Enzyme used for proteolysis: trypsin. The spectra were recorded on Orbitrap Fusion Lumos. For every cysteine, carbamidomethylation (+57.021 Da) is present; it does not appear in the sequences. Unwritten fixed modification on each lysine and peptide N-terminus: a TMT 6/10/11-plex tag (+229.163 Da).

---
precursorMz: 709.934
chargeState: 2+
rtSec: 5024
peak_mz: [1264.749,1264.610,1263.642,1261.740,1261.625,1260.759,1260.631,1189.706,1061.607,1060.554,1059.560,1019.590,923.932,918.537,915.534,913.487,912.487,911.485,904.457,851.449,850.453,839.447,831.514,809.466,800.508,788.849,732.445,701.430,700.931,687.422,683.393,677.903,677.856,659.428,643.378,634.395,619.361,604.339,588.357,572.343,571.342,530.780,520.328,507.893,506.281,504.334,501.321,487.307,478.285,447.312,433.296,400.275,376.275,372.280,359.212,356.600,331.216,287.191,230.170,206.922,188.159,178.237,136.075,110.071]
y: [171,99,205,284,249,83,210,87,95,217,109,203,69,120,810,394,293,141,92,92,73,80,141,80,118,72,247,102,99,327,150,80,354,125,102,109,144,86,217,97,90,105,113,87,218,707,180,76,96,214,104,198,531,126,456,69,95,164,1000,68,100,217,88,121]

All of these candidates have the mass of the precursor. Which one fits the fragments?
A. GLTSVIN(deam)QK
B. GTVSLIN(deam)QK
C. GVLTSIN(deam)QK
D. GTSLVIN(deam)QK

Option A, GLTSVIN(deam)QK. Compare the matched b and y ions: 14 for A, 9 for B, 8 for C and 10 for D.

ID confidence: 0.99
What each peak is: intact tag (230.17), b7 (915.53), y2 (504.33), y1 (376.28), b5 (687.42), y4 (732.45), b4 (588.36), y7 (1019.59), b2 (400.28), b3 (501.32), b1 (287.19), y3 (619.36), y5 (831.51), a2 (372.28), a5 (659.43), y6 (918.54), b6 (800.51), precursor-H2O(2+) iso1 (701.43), precursor-H2O(2+) (700.93), y2-NH3 (487.31)